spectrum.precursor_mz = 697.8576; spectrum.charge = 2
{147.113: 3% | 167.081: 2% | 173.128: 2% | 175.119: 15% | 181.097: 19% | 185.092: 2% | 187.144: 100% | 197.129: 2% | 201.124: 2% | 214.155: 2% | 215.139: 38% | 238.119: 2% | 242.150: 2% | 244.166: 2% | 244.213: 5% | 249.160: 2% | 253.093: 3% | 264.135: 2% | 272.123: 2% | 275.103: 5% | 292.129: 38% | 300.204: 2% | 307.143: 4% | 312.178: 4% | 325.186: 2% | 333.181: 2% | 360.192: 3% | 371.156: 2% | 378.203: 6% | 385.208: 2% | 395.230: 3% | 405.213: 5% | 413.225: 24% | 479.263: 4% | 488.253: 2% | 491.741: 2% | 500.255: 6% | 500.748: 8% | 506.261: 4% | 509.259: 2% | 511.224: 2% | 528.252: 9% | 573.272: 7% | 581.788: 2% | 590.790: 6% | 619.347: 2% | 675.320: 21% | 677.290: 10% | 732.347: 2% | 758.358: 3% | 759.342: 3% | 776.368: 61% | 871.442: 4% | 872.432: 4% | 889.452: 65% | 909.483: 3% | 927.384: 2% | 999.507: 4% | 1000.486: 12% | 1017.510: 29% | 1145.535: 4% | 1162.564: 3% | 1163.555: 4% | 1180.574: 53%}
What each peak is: y1 +R (175.119), y2 +H (312.178), y3 +T (413.225), y4 +D (528.252), y5 +F (675.320), y6 +T (776.368), y7 +L (889.452), y8 +Q (1017.510), y8 2+ (509.259), y9 +Y (1180.574), y9 2+ (590.790), b2 +TI (215.139), b3 +Y (378.203), b4 +Q (506.261), b5 +L (619.347), y4-NH3 (511.224), y6-H2O (758.358), y6-NH3 (759.342), y7-H2O (871.442), y7-NH3 (872.432), y8-H2O (999.507), y8-NH3 (1000.486), y8-H2O 2+ (500.255), y8-NH3 2+ (500.748), y9-H2O (1162.564), y9-NH3 (1163.555), y9-H2O 2+ (581.788), b2-H2O (197.129), b3-H2O (360.192), b4-H2O (488.253), a2 (187.144), internal-QL-CO (214.155), internal-QL (242.150), internal-YQ-CO (264.135), internal-YQ (292.129), internal-IYQ (405.213)
Peptide call: TIYQLTFDTHR
ID confidence: 99%
Theoretical neutral mass: 1393.6990 Da
Precursor error: +1.2 ppm
Share of listed intensity explained: 85%
Order not fixed by the main ion series: T1-I2

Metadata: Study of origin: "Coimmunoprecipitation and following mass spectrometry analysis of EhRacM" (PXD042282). The sample material stems from Entamoeba histolytica HM-1:IMSS. Experimental condition: strain: HM-1:IMSS; material: trophozoites; genotype: HA-EhRacM overexpression; treatment: DSP crosslinking; medium: BIS medium; extract: anti-HA co-immunoprecipitation eluate. The protein sample was treated with trypsin for digestion. Analysis was carried out on Orbitrap Fusion Lumos.